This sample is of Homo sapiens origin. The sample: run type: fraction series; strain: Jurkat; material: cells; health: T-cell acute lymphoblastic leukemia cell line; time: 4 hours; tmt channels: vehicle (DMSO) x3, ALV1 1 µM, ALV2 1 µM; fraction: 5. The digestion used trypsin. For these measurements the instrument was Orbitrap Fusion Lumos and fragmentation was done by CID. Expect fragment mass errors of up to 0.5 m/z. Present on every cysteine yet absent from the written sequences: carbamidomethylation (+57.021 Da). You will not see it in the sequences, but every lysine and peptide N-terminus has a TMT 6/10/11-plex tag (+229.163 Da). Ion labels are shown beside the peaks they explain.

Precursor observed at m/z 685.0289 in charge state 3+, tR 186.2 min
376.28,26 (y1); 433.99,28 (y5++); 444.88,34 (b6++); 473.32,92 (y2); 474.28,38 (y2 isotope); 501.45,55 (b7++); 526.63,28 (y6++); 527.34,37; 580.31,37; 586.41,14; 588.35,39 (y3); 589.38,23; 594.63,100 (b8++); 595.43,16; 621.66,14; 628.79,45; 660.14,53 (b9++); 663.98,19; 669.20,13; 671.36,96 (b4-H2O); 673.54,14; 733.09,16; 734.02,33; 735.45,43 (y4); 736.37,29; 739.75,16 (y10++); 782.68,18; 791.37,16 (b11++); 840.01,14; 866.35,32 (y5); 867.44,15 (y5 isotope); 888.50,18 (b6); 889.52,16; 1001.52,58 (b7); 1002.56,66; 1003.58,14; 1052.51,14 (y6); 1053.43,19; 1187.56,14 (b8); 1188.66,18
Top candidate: MNTLQAIWMM(ox)DPK
Estimated probability: 0.98
Modifications: oxidation on M10 | Calculated mass: 2052.0612 Da | Share of listed intensity explained: 63% | Backbone bonds with an ion: 8 of 12 | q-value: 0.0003 | Source protein: Heat shock protein 75 kDa, mitochondrial (TRAP1, Q12931) | Species: Homo sapiens | Neutral mass: 2052.065 Da